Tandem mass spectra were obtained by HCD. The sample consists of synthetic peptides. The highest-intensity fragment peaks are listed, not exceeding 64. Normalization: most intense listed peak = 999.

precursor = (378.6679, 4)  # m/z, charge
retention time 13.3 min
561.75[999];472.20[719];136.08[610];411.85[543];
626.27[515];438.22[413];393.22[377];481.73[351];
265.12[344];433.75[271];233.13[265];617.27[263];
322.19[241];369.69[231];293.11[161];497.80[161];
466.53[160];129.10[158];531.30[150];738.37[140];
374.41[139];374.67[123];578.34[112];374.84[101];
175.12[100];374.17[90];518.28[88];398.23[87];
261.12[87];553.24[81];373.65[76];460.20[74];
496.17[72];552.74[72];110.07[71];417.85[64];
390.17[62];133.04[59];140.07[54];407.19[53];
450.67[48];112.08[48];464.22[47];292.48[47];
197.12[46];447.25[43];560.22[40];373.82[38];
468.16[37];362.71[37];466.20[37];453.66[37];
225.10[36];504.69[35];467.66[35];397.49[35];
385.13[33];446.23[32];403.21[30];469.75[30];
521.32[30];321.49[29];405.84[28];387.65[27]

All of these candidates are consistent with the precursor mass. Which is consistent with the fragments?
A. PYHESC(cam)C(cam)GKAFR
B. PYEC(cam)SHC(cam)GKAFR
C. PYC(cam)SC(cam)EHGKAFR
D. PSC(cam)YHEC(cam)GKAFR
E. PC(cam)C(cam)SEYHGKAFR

PYEC(cam)SHC(cam)GKAFR, candidate B. Per candidate, the matched b and y ions number 18 for A, 25 for B, 15 for C, 15 for D and 12 for E.

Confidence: 0.99
Peaks accounted for:
- 561.75: y9(2+)
- 472.20: y11(3+)
- 136.08: Imm-Y
- 626.27: y10(2+)
- 438.22: y7(2+)
- 393.22: y3
- 481.73: y8(2+)
- 265.12: int YE-CO
- 233.13: a2
- 617.27: y10-H2O(2+)
- 322.19: y2
- 369.69: y6(2+)
- 293.11: int YE
- 738.37: y6
- 374.41: precursor-NH3(4+)
- 374.67: precursor-NH3(4+) 13C
- 578.34: y5
- 374.84: y9(3+)
- 175.12: y1
- 374.17: precursor-H2O(4+)
- 261.12: b2
- 553.24: y9-NH3(2+)
- 496.17: b8(2+)
- 552.74: y9-H2O(2+)
- 110.07: Imm-H
- 417.85: y10(3+)
- 390.17: b3
- 133.04: Imm-C(cam)
- 292.48: y7(3+)
- 197.12: y3(2+)
- 560.22: b9(2+)
- 373.82: b9(3+)
- 468.16: b7(2+) 13C
- 225.10: int SH
- 467.66: b7(2+)
- 397.49: b10(3+)
- 385.13: int C(cam)SH
- 521.32: y4
- 321.49: y8(3+)
- 387.65: b6(2+)